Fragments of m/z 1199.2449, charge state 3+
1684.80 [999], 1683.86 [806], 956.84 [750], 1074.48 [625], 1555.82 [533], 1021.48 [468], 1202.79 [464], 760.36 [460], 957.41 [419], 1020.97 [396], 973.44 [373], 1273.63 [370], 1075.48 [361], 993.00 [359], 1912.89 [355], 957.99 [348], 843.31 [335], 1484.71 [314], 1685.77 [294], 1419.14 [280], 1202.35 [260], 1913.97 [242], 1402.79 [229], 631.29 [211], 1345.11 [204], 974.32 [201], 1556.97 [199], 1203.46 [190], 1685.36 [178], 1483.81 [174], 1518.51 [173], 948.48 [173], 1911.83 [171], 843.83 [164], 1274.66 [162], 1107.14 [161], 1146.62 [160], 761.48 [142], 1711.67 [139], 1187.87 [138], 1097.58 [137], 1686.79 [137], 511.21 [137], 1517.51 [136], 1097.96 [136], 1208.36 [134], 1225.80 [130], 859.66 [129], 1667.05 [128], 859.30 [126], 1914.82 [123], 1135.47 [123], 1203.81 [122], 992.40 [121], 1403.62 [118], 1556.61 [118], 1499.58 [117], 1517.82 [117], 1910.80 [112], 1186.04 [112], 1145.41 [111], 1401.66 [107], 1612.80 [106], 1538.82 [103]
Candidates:
1) LKEPVLDISETGTTAGAP(ox)NPADEAGATNVEQEAQR [0.70]
2) another sequence or form [0.30]
Observed mass: 3594.713 Da
What each peak is:
631.29: y5
760.36: y6
859.30: y7
973.44: y8
1074.48: y9
1145.41: y10
1273.63: y12
1402.79: y13
1517.82: y14
1685.77: y16
843.31: y16^2+
1912.89: y18
956.84: y18^2+
992.40: y19^2+
1020.97: y20^2+
1107.14: y22^2+
1186.04: y24^2+
1484.71: b14
1555.82: b15
1612.80: b16
1683.86: b17
1097.58: b22^2+
1419.14: b29^2+
1711.67: b34^2+
1499.58: y14-18
1225.80: b11 or b25^2+
761.48: y6 M+1
974.32: y8 M+1
1075.48: y9 M+1
1274.66: y12 M+1
1403.62: y13 M+1
1684.80: b17 M+1
1686.79: y16 M+1
1913.97: y18 M+1

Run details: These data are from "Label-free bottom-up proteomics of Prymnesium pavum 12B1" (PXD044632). Derived from Prymnesium parvum. Conditions of this sample: strain: 12B1; material: lyophilized cell pellet; extract: tryptic peptides (urea/SDS lysate). Enzyme used for proteolysis: trypsin. Instrument: Orbitrap Fusion; fragmentation: CID. Fragment tolerance: 0.5 m/z.